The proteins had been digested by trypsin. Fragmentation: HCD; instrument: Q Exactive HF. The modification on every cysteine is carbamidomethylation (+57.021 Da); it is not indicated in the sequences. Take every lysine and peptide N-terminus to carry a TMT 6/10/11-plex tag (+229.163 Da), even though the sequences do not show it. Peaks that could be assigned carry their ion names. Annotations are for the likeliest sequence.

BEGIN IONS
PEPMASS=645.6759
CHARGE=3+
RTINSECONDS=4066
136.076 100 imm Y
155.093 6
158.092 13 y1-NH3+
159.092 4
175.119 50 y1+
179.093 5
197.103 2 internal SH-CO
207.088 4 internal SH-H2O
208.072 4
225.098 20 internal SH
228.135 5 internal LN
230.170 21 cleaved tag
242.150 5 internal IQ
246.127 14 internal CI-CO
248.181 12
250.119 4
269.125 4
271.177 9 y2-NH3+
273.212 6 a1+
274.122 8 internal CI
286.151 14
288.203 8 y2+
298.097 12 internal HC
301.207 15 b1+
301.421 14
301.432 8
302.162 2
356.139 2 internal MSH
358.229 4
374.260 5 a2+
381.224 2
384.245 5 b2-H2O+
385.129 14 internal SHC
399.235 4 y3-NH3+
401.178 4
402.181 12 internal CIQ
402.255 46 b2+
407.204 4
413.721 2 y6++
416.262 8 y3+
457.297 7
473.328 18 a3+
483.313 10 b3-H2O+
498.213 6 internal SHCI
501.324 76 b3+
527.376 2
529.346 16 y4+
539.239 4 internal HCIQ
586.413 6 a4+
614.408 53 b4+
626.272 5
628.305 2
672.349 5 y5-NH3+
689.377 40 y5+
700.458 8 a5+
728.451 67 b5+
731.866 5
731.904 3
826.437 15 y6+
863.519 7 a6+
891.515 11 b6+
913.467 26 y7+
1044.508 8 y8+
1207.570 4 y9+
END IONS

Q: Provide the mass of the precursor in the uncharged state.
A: Computed: 1934.006 Da. Method: (m/z − 1.00728) × 3.

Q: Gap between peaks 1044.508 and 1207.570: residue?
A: The interval measures 163.062 and matches tyrosine (Y), residue mass 163.063.

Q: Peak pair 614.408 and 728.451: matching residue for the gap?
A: The interval measures 114.043 and matches asparagine (N), residue mass 114.043.

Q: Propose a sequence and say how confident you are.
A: ATVLNYMSHCIQIR
Probability correct: 0.99